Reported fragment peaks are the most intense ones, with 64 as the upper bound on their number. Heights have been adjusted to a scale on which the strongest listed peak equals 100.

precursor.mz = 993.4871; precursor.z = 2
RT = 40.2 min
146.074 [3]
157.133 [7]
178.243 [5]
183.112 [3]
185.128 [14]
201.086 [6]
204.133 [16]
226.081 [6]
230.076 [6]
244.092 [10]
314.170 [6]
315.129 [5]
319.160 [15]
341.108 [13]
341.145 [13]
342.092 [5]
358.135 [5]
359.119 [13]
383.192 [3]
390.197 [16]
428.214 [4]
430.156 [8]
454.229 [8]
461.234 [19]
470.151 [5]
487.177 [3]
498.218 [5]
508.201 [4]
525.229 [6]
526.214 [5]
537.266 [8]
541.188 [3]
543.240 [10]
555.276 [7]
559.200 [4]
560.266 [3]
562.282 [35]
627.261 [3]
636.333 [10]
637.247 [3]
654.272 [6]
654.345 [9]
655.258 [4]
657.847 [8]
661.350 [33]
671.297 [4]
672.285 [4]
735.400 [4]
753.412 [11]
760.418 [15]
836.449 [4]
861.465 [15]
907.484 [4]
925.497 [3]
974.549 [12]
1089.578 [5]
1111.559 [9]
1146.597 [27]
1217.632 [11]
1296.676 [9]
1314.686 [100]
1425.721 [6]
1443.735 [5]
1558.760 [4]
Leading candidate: LAENDQ[Deamidated]PAGDLTVVTAADGK
Confidence: confident
Next best: -
Mods: deamidation on Q6
Chemical formula: C83H136N22O34
Precursor error: +0.4 ppm
Protein match: Lipocalin-like domain-containing protein (CUB97_06975, A0A2M8M9W2)
Species: Prevotella intermedia
Observed mass: 1984.960 Da
Order taken from the database: L1-A2, G19-K20
Ion assignments:
* 157.13 = a2
* 185.13 = b2
* 201.09 = int. AE
* 204.13 = y2
* 226.08 = int. EN-H2O
* 230.08 = int. ND
* 244.09 = int. EN
* 314.17 = b3
* 315.13 = int. AEN
* 319.16 = y3
* 341.11 = int. END-H2O
* 341.15 = int. PAGD
* 359.12 = int. END
* 390.20 = y4
* 428.21 = b4
* 430.16 = int. AEND
* 454.23 = int. PAGDL
* 461.23 = y5
* 525.23 = b5-H2O
* 526.21 = b5-NH3
* 543.24 = b5
* 555.28 = int. PAGDLT
* 562.28 = y6
* 654.27 = b6-H2O
* 655.26 = b6-NH3
* 657.85 = y14(2+)
* 661.35 = y7
* 672.29 = b6
* 760.42 = y8
* 861.47 = y9
* 974.55 = y10
* 1089.58 = y11
* 1146.60 = y12
* 1217.63 = y13
* 1296.68 = y14-H2O
* 1314.69 = y14
* 1425.72 = y15-H2O
* 1443.74 = y15
* 1558.76 = y16

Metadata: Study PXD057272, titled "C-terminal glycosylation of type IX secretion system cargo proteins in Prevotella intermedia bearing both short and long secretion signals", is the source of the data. Sample: Prevotella intermedia ATCC 25611 = DSM 20706. Recorded for this sample: strain: ATCC 25611; medium: brain-heart infusion and tryptic soy broth with hemin, vitamin K and cysteine; time: 24 h growth. Protease used: trypsin. Instrument: Orbitrap Fusion Lumos, HCD.